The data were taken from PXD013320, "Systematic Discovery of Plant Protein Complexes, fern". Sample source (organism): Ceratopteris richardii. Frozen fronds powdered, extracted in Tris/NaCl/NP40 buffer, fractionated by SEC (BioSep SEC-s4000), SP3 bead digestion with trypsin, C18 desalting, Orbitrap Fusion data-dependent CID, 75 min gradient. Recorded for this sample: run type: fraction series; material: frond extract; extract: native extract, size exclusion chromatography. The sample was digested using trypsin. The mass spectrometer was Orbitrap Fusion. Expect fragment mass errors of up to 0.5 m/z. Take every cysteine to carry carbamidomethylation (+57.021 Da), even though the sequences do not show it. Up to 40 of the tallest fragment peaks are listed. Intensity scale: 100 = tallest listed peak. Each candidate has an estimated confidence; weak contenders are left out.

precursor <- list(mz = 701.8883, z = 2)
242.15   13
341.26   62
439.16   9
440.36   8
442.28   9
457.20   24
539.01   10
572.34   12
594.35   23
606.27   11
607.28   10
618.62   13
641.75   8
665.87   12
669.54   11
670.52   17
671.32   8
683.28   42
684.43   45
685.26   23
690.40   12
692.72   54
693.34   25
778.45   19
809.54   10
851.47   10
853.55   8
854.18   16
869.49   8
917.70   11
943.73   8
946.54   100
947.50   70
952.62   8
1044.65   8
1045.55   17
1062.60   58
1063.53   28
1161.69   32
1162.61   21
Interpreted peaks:
341.26 → y3
594.35 → y6
778.45 → y8
946.54 → y10
1161.69 → y12
242.15 → b2
457.20 → b4
809.54 → b8
1062.60 → b11
572.34 → y12-H2O 2+
439.16 → b4-H2O
1044.65 → b11-H2O
1045.55 → b11-NH3
692.72 → precursor-H2O 2+
947.50 → y10 13C
1063.53 → b11 13C
1162.61 → y12 13C
Top hit: LQSQPAPSPGVPPK (good, 90%)
Formula: C63H103N17O19
Precursor error: +0.3 ppm
Intensity explained: 63%
Bond coverage: 5 of 13
Protein: Mitochondrial carnitine/acylcarnitine carrier-like protein (KP509_30G033000, A0A8T2R3E1)
Location: 32-45
Protein's organism: Ceratopteris richardii
Order taken from the database: L1-Q2, S3-Q4, P5-A6, P7-S8, P9-V11, P12-K14